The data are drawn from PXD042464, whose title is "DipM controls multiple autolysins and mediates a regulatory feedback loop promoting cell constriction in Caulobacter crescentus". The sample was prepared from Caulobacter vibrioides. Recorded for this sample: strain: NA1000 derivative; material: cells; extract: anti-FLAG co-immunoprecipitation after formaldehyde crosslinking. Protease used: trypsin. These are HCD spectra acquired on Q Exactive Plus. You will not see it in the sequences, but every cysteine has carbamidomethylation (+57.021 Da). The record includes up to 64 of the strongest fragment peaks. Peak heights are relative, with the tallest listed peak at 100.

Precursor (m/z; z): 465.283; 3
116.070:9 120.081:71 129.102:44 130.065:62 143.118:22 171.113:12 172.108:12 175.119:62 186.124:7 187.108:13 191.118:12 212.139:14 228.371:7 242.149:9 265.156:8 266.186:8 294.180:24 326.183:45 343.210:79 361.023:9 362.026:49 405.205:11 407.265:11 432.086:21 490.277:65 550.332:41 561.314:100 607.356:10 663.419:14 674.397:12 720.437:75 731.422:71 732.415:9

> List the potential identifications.
#1 AGKPPVLGLAFPAR (very strong)

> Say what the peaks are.
120.081 [b3-H2O++]; 143.118 [int LG-CO]; 171.113 [int LG]; 172.108 [y3++]; 175.119 [y1+]; 186.124 [int GK]; 242.149 [int GLA]; 294.180 [int PPV]; 326.183 [y3-NH3+]; 343.210 [y3+]; 407.265 [int PPVL]; 490.277 [y4+]; 550.332 [b6+]; 561.314 [y5+]; 663.419 [b7+]; 674.397 [y6+]; 720.437 [b8+]; 731.422 [y7+]

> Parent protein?
FtsZ-localized protein C (fzlC, A0A0H3C3S1), residues 2 to 15.

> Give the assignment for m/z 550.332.
Ion: b6+. m/z: 550.332. Corresponds to the first 6 residues (AGKPPV), charge 1+.

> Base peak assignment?
That's y5+ at m/z 561.314, in other words the last 5 residues (AFPAR), charge 1+.

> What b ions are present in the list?
b6, b7 and b8.